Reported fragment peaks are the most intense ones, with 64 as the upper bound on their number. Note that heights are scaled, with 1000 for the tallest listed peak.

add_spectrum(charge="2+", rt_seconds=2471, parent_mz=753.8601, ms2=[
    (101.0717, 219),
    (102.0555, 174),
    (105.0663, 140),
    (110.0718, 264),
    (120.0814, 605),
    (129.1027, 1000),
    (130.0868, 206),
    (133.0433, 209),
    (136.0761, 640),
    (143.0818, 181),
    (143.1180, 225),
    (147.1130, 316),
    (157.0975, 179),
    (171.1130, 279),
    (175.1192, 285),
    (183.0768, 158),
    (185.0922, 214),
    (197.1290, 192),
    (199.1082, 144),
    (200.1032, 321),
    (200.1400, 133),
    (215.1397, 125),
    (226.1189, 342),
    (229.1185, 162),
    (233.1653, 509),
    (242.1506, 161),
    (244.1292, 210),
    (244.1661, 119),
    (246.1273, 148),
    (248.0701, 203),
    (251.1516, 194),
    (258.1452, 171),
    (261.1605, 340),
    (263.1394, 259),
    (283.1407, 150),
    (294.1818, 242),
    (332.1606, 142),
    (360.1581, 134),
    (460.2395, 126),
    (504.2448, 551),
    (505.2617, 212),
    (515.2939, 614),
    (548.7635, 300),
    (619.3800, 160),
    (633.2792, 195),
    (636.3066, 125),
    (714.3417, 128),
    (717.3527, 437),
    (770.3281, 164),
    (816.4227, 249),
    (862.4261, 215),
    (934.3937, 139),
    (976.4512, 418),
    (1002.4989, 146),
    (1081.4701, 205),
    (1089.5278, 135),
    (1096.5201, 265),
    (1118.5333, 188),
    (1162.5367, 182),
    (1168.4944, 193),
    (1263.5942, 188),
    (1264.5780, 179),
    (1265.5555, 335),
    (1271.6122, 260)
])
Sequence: DKTGYLDYQEFK
Match confidence: strong, 90%
Mods: none
Formula: C69H99N15O23
Backbone bonds with an ion: 5 of 11
Neutral mass: 1505.706 Da
Peaks accounted for:
y1-H2O	129.1027
imm Y	136.0761
imm F	120.0814
b2-H2O	226.1189
y1	147.1130
y2	294.1818
imm Q	101.0717
b2	244.1292
y1-NH3	130.0868
y10	1263.5942
y9	1162.5367
imm E	102.0555
y5	714.3417

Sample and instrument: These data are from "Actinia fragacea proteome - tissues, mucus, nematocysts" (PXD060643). The biological source of the sample is Actinia fragacea. Conditions of this sample: extract: SDT buffer protein extract, trypsin digest. Proteins were subjected to digestion with trypsin. Fragmentation: HCD; instrument: Q Exactive HF.